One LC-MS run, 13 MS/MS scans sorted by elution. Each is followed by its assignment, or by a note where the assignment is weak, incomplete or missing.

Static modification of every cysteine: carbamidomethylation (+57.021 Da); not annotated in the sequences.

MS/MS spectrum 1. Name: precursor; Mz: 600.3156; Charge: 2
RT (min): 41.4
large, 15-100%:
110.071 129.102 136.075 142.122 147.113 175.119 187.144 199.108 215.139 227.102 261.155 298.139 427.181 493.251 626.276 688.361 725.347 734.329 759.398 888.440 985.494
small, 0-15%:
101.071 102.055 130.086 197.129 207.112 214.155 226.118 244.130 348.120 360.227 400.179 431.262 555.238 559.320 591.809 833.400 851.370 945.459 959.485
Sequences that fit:
  LTPEAEQAVNK	0.99
Peak annotations:
ion	m/z
y1	147.113
y2	261.155
y3	360.227
y4	431.262
y5	559.320
y6	688.361
y7	759.398
y8	888.440
y9	985.494
y9^2+	493.251
b2	215.139
y1-H2O	129.102
y1-NH3	130.086
y2-NH3	244.130
b2-H2O	197.129
a2	187.144
p-NH3^2+	591.809
TP internal	199.108
PE internal	227.102
PEA internal	298.139
AEQA internal	400.179
PEAE internal	427.181
PEAEQ internal	555.238
PEAEQA internal	626.276
immonium Q	101.071
immonium E	102.055

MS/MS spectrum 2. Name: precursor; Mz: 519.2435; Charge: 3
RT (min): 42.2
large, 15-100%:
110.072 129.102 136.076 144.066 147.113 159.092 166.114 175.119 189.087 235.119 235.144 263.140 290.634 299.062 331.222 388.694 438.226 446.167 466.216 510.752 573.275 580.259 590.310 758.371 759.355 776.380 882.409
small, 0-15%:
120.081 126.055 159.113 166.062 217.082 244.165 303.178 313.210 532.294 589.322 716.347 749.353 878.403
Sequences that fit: no peptide assigned

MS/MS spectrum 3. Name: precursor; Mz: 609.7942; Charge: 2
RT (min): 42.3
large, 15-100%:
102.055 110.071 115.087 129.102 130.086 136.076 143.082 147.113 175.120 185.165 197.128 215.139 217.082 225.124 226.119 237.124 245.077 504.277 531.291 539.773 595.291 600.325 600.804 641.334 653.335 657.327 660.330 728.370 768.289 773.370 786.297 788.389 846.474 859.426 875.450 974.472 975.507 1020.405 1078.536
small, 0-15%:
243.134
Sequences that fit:
  DEVDKDIEGAK	0.70
Peak annotations:
ion	m/z
y1	147.113
y8	875.450
b2	245.077
y1-H2O	129.102
y1-NH3	130.086
a2	217.082
immonium E	102.055

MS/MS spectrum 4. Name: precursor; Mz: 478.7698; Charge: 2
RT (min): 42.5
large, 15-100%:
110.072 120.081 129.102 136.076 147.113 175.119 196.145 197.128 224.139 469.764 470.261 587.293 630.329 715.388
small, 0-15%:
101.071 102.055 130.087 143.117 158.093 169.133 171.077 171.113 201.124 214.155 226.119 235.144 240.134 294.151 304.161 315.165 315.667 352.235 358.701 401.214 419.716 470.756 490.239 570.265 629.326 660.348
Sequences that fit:
  QLKPWER	0.95
Peak annotations:
ion	m/z
y1	175.119
y2	304.161
y3	490.239
y4	587.293
y4^2+	294.151
y5	715.388
y1-NH3	158.093
y4-NH3	570.265
b2-H2O	224.139
b3-H2O	352.235
a1	101.071
a2	214.155
p-H2O^2+	469.764
immonium E	102.055
p-H2O^2+ isotope	470.261

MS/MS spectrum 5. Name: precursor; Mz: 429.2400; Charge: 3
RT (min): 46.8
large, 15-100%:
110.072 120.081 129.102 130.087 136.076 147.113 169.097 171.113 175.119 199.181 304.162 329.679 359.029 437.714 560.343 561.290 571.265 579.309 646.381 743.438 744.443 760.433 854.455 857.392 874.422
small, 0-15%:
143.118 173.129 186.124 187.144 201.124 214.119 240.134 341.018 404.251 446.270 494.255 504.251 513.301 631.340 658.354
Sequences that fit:
  KGLIPAMRDER	0.98
Peak annotations:
ion	m/z
y1	175.119
y2	304.162
y7	874.422
y7^2+	437.714
y8^2+	494.255
y10^2+	579.309
b2	186.124
y7-NH3	857.392
b2-NH3	169.097
PAMRD internal	571.265

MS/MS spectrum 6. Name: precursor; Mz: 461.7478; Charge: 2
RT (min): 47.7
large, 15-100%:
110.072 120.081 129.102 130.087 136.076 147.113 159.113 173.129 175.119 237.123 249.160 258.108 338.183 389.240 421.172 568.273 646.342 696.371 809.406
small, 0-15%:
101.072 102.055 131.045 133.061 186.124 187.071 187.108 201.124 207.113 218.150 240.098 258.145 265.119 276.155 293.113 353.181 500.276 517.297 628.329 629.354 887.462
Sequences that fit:
  IYEQLEK	0.98
Peak annotations:
ion	m/z
y1	147.113
y2	276.155
y3	389.240
y4	517.297
y5	646.342
y6	809.406
y1-H2O	129.102
y1-NH3	130.087
y2-H2O	258.145
y4-NH3	500.276
y5-H2O	628.329
a2	249.160
EQ-H2O internal	240.098
EQ internal	258.108
YE-CO internal	265.119
YE internal	293.113
YEQ internal	421.172
immonium Q	101.072
immonium E	102.055
immonium Y	136.076

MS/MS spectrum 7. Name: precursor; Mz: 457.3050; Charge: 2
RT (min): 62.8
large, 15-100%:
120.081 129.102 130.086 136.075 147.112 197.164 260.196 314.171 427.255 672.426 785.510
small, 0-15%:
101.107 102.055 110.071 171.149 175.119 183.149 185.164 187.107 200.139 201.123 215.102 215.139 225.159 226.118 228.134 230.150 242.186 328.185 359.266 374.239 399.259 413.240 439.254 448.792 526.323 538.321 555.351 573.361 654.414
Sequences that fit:
  KLVDVVLK	0.95
Peak annotations:
ion	m/z
y1	147.112
y2	260.196
y3	359.266
y5	573.361
y6	672.426
y7	785.510
b2	242.186
b5	555.351
b6	654.414
y1-H2O	129.102
y1-NH3	130.086
b2-NH3	225.159
b4-NH3	439.254
b5-NH3	538.321
a1	101.107
p-NH3^2+	448.792
VDV internal	314.171
LVD internal	328.185
VDVV internal	413.240
LVDV internal	427.255

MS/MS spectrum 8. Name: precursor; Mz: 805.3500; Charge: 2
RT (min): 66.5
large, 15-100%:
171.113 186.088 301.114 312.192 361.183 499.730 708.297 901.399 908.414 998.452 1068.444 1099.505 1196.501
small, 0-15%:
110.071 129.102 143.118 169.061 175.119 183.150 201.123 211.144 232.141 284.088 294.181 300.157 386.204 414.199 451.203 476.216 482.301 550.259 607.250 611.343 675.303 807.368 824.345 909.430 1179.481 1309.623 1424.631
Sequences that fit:
  CASQTDQGIAWGCR	0.45
Peak annotations:
ion	m/z
y1	175.119

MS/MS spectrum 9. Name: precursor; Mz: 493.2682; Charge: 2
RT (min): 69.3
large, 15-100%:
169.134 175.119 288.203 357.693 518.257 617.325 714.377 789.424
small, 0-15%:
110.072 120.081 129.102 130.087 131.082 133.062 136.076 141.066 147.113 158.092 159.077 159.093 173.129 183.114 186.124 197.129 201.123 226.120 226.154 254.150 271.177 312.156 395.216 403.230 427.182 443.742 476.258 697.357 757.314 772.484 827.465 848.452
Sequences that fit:
  GTIPVDDLR	0.99
Peak annotations:
ion	m/z
y1	175.119
y2	288.203
y3	403.230
y4	518.257
y5	617.325
y6	714.377
y6^2+	357.693
y7	827.465
b2	159.077
y1-NH3	158.092
y2-NH3	271.177
y6-NH3	697.357
b2-H2O	141.066
b3-H2O	254.150
a2	131.082
PV-CO internal	169.134
PV internal	197.129
PVD internal	312.156
PVDD internal	427.182

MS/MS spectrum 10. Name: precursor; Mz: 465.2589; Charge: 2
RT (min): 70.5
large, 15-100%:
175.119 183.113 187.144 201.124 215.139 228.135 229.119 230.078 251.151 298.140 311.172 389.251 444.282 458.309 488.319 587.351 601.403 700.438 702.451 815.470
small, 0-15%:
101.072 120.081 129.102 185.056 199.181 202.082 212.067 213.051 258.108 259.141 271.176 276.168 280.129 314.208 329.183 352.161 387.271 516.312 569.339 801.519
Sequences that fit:
  DNIEAVIR	0.90
Peak annotations:
ion	m/z
y1	175.119
y3	387.271
y4	458.309
y5	587.351
y6	700.438
b2	230.078
y2-NH3	271.176
y5-H2O	569.339
b2-H2O	212.067
b2-NH3	213.051
a2	202.082

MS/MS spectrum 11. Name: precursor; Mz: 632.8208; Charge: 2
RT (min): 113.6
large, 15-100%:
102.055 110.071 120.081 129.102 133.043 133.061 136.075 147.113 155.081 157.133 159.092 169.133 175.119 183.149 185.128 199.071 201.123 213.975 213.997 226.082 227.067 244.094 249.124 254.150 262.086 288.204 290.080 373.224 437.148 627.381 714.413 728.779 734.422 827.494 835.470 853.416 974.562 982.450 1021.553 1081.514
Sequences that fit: unassigned

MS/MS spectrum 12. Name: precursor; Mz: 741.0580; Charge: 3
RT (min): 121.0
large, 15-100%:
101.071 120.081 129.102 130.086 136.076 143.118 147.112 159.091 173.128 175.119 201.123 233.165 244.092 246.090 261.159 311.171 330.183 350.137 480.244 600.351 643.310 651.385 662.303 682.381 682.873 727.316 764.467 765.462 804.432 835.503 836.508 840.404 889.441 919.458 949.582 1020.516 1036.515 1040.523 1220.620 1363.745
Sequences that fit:
  QGGLGSMNIPILSDKTYDIAK	0.60
Peak annotations:
ion	m/z
y1	147.112
y9	1040.523
y12	1363.745
y12^2+	682.381
y1-H2O	129.102
y1-NH3	130.086
y2-NH3	201.123
b8-H2O	727.316
b9-H2O	840.404
a1	101.071
immonium Y	136.076
Apparently also in the isolation window: LFSITDGFGPTVAR (2+), giving y1 175.119, b2 261.159, y6 600.351, y8 804.432, y9 919.458, y10 1020.516, y12 1220.620

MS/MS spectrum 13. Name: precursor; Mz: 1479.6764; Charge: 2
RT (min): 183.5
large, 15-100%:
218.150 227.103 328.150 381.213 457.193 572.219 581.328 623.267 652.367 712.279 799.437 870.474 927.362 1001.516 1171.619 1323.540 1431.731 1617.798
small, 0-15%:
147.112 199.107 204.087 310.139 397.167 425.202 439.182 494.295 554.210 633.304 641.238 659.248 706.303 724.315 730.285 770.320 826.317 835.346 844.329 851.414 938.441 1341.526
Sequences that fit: not identified

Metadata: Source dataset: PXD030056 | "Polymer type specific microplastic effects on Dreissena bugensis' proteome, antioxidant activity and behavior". The analysed material came from Dreissena rostriformis bugensis. Quagga mussels (Dreissena bugensis) were exposed for nine days to microplastic particles of polyamide, polyethylene terephthalate, polystyrene or polylactic acid, or to ground mussel shell as a natural particle control. Behaviour, antioxidant enzyme activity and the digestive gland proteome were compared between exposure groups. Sample details: material: digestive gland. For digestion, trypsin was used. Recorded on Q Exactive HF-X.